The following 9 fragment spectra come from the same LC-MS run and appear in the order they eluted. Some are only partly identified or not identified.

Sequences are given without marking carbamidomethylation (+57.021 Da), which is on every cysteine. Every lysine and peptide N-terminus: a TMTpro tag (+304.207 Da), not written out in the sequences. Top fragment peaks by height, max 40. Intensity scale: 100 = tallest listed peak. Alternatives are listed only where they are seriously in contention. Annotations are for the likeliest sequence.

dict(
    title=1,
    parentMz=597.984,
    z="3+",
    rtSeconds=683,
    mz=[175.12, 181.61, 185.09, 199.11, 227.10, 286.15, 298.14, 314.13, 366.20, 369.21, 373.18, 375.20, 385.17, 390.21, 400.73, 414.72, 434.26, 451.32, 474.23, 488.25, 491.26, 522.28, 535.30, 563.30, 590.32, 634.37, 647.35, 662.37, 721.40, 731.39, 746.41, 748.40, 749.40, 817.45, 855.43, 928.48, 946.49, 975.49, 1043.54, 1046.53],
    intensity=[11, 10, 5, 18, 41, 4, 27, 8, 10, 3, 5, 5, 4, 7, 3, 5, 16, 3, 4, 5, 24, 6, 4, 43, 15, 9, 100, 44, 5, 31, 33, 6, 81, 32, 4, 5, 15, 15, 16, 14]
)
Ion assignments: no assignments
Peptide candidates: unknown

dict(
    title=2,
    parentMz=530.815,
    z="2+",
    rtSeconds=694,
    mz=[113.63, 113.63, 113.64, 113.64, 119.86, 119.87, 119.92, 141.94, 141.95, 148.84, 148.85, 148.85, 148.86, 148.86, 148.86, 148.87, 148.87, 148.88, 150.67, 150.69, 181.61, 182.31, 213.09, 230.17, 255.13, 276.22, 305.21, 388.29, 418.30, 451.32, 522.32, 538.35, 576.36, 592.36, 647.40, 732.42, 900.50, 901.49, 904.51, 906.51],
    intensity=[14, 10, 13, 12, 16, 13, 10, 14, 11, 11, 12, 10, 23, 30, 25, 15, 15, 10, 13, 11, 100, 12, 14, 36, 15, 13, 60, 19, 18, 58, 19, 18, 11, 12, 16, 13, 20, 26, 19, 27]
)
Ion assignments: no assignments
Peptide candidates: no confident match

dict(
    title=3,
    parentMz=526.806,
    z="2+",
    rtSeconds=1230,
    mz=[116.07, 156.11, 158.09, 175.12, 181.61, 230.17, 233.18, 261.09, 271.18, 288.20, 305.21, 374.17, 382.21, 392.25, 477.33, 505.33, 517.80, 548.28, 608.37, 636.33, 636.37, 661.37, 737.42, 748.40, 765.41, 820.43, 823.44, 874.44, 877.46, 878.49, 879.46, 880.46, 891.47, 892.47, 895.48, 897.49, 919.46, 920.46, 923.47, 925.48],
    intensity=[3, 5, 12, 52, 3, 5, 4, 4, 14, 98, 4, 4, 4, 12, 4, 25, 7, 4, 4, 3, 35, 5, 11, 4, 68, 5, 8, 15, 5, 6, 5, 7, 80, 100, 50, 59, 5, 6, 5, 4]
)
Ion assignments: no assignments
Peptide candidates: unidentified

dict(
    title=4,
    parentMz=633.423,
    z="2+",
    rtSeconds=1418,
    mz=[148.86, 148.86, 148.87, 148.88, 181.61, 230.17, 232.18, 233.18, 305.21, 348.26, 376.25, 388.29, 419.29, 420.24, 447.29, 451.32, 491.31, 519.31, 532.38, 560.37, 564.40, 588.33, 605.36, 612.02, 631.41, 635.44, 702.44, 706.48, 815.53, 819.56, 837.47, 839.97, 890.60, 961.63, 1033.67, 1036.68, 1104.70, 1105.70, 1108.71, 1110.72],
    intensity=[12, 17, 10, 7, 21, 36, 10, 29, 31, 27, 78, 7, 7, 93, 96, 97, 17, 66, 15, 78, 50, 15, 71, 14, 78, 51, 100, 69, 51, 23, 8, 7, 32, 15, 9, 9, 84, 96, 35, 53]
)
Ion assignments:
ion	m/z
y1 +K	451.32
y2 +L	564.40
y3 +A	635.44
y4 +A	706.48
b3 +LAA	560.37
b4 +A	631.41
b5 +A	702.44
b6 +L	815.53
a3	532.38
tag ion	305.21
Peptide candidates:
  LAAAALK (0.20)
  AAALALK (0.10)
  AALALAK (0.10)
  AAALLAK (0.05)

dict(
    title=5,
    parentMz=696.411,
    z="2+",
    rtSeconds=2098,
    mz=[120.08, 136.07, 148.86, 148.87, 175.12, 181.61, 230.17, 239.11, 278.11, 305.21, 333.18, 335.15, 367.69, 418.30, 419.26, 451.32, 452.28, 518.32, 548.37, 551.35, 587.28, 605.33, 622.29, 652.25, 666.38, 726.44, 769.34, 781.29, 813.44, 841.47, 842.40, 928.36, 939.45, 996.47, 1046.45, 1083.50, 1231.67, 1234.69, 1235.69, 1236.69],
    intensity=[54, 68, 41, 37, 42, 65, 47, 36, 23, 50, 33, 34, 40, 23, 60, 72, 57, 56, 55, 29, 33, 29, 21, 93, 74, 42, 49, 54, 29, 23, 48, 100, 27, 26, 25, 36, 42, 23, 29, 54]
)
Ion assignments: no assignments
Peptide candidates: unassigned

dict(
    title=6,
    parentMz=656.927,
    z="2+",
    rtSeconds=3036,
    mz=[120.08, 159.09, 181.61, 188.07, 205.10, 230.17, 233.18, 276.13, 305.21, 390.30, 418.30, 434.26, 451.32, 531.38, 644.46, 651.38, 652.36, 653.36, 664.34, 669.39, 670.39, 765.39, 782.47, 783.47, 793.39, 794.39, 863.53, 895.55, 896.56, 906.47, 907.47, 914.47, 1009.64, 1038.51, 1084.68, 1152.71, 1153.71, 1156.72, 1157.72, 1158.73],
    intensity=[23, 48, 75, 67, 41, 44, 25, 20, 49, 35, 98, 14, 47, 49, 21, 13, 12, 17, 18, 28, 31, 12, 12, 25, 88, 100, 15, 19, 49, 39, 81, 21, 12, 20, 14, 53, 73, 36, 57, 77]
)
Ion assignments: no assignments
Peptide candidates: not identified

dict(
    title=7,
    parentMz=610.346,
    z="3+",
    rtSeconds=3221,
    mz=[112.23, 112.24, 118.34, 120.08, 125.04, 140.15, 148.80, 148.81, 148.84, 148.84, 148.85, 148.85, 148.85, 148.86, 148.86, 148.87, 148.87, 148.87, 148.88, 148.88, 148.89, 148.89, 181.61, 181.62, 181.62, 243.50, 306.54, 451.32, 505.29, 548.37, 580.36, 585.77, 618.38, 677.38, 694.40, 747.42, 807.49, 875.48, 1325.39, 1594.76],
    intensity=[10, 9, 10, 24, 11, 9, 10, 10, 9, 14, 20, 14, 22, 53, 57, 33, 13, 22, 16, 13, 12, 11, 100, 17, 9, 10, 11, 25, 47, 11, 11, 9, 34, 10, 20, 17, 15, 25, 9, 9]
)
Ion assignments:
ion	m/z
y1 +K	451.32
y2 +E	580.36
y3 +N	694.40
y4 +L	807.49
b2 +AE	505.29
b3 +I	618.38
b4 +E	747.42
b5 +Q	875.48
y3-NH3	677.38
immonium F	120.08
Peptide candidates:
  AEIEQFLNEK (0.99)
Share of listed intensity explained: 29%
Bonds covered: 8 of 9

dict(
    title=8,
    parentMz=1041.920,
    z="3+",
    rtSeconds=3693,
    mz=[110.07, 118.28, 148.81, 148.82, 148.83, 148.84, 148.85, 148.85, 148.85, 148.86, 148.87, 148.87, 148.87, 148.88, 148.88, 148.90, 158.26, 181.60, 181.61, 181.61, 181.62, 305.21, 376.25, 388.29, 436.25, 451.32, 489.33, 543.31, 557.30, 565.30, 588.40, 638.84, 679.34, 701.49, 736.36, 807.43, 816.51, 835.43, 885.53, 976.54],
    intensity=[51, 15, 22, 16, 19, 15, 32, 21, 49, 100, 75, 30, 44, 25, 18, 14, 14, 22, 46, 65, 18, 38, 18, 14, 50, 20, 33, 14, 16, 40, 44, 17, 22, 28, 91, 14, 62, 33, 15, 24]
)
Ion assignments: no assignments
Peptide candidates: no confident match

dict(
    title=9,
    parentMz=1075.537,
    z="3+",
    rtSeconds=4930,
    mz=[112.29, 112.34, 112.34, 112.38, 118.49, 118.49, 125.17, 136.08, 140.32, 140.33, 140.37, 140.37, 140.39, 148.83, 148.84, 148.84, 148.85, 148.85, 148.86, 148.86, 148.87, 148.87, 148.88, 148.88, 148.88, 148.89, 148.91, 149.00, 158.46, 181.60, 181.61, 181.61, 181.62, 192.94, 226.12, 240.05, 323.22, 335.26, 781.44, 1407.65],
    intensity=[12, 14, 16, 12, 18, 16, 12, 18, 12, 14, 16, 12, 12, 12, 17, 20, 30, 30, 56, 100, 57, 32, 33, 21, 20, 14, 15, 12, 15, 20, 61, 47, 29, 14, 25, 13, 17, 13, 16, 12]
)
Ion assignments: no assignments
Peptide candidates: unidentified

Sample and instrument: Sampled organism(s): Homo sapiens. The study asks why Merkel cell carcinoma cells are sensitive to PRMT5 inhibition. Cells were treated with a PRMT5 inhibitor for 4, 8 or 12 days and profiled by multiplexed TMT proteomics, alongside CRISPR screening and transcriptome analysis of detained intron splicing. Conditions of this sample: material: Merkel cell carcinoma cells. Proteins were proteolysed with trypsin. Measured on Orbitrap Eclipse (HCD).